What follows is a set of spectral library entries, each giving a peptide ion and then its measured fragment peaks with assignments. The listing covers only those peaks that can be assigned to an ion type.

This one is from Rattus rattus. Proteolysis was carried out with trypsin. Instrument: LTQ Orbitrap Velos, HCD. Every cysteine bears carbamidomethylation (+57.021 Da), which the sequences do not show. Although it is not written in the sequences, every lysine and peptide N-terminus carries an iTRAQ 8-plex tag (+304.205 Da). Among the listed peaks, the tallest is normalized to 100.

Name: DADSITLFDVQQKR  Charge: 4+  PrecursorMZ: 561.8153
175.119 19 y1
187.144 50 internal-IT-CO
215.139 17 internal-IT
263.102 7 internal-FD
305.209 8 tag ion
420.236 58 b1
432.273 6 y4²⁺
481.804 56 y5²⁺
491.273 25 b2
539.318 35 y6²⁺
606.300 81 b3
612.852 100 y7²⁺
665.334 14 a4
669.394 30 y8²⁺
675.321 57 b4-H2O
693.332 87 b4
719.918 40 y9²⁺
788.398 7 b5-H2O
806.417 12 b5
863.539 8 y4
889.453 25 b6-H2O
1077.636 8 y6
Confidence: secure

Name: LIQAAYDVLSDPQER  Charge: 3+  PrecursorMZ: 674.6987
101.071 8 Imm-Q
102.055 4 Imm-E
136.076 38 Imm-Y
158.092 4 y1-NH3
175.119 23 y1
207.113 4 internal-AY-CO
226.119 13 internal-PQ
235.108 5 internal-AY
265.139 4 y4²⁺
279.098 9 internal-YD
304.162 4 y2
305.210 9 tag ion
355.160 6 internal-PQE
390.300 7 a1
418.294 62 b1
419.290 8 b1 isotope
503.380 4 a2
512.245 9 y4-NH3
529.273 100 y4
531.378 33 b2
659.437 28 b3
730.472 17 b4
731.332 6 y6
801.512 11 b5
844.418 5 y7
1079.604 9 b7
Confidence: secure